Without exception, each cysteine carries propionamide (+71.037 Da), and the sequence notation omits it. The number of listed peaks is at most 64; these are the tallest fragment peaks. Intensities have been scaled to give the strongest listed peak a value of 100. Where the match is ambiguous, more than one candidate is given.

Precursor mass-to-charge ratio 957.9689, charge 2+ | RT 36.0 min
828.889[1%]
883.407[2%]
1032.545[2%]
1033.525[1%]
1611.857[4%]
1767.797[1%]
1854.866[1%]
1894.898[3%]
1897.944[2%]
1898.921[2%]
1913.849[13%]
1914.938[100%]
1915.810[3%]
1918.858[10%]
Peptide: CEHNLSKPEFNPTSIK
Certainty: 0.60
Observed mass: 1913.923 Da
Identified fragments: 883.407 b7; 1032.545 y9; 1611.857 y14; 1914.938 parent

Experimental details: Material from Homo sapiens was analysed. Sample details: material: cerebral cortex; clinical group: chronic traumatic encephalopathy; extract: sarkosyl-insoluble fraction. The enzyme used for digestion was trypsin. Data acquired on timsTOF Pro.